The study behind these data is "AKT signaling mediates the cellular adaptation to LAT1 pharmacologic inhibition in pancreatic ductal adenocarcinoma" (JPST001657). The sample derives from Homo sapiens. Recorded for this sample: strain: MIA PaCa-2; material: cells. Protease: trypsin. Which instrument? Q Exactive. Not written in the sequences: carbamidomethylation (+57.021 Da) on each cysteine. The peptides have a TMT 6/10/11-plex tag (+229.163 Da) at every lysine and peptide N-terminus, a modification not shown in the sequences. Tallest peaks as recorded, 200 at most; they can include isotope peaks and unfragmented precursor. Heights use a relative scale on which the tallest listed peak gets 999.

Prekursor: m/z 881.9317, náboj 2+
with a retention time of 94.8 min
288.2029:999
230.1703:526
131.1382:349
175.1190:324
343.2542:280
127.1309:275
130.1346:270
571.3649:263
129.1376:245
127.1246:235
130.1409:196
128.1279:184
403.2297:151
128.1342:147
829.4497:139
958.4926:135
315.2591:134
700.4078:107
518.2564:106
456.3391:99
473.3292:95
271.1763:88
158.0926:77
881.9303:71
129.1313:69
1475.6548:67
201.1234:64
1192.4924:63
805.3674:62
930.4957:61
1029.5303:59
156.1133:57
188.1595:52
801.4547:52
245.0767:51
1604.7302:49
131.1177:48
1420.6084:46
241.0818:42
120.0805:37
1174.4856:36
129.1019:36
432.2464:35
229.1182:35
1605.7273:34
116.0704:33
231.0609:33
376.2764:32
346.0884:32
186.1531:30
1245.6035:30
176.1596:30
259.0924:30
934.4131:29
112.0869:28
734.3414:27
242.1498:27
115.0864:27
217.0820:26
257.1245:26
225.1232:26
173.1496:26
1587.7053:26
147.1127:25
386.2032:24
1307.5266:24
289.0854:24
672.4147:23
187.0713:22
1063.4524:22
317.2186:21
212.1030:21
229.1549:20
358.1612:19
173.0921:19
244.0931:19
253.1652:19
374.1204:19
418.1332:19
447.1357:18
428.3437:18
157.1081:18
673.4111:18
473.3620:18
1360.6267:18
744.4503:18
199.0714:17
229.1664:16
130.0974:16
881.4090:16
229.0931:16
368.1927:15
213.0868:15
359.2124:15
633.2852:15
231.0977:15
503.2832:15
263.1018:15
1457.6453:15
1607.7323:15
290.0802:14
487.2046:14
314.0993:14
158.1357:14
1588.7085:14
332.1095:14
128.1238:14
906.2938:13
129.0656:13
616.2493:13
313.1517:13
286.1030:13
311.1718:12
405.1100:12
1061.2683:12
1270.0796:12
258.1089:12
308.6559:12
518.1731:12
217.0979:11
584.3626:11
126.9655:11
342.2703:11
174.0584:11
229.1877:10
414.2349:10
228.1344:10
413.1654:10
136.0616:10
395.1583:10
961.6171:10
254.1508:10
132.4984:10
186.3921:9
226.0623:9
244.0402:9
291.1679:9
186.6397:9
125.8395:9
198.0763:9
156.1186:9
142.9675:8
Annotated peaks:
m/z 288.2029: y2
m/z 230.1703: cleaved tag
m/z 131.1382: reporter ion
m/z 175.1190: y1
m/z 343.2542: b1
m/z 127.1309: reporter ion
m/z 130.1346: reporter ion
m/z 571.3649: b3
m/z 129.1376: reporter ion
m/z 127.1246: reporter ion
m/z 130.1409: reporter ion
m/z 128.1279: reporter ion
m/z 403.2297: y3
m/z 128.1342: reporter ion
m/z 829.4497: b5
m/z 958.4926: b6
m/z 315.2591: a1
m/z 700.4078: b4
m/z 518.2564: y4
m/z 456.3391: b2
m/z 271.1763: y2-NH3
m/z 158.0926: y1-NH3
m/z 881.9303: precursor++
m/z 129.1313: reporter ion
m/z 1475.6548: b11
m/z 201.1234: int(LD-CO)
m/z 1192.4924: y10
m/z 805.3674: y7
m/z 930.4957: a6
m/z 1029.5303: b7
m/z 801.4547: a5
m/z 245.0767: int(DE)
m/z 1420.6084: y12
m/z 241.0818: int(EE-H2O)
m/z 1174.4856: y10-H2O
m/z 229.1182: int(LD)
m/z 231.0609: int(DN[Deamidated])
m/z 346.0884: int(DN[Deamidated]D)
m/z 1245.6035: b9
m/z 259.0924: int(EE)
m/z 934.4131: y8
m/z 112.0869: R-NH3 immonium
m/z 217.0820: int(TD)
m/z 386.2032: y3-NH3
m/z 1307.5266: y11
m/z 672.4147: a4
m/z 1063.4524: y9
m/z 358.1612: int(LDE)
m/z 173.0921: int(AT)
m/z 374.1204: int(DEE)
m/z 447.1357: int(TDN[Deamidated]D)
m/z 428.3437: a2
m/z 157.1081: y1-H2O
m/z 1360.6267: b10
m/z 199.0714: int(TD-H2O)
m/z 633.2852: y5
m/z 231.0977: int(EE-CO)
m/z 1457.6453: b11-H2O
m/z 487.2046: int(LDEE)
m/z 314.0993: int(TDN[Deamidated]-H2O)
m/z 332.1095: int(TDN[Deamidated])
m/z 128.1238: reporter ion
Suggested sequence: LLDEEEATDN[Deamidated]DLR
Confidence: secure
Modified residues: deamidation on N10
Molecular formula: C70[13C]4H120N17[15N]O31
Calculated mass: 1761.8471 Da
Bond coverage: 12 of 12
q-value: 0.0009
Organism: Homo sapiens
Stretches of unproven order: none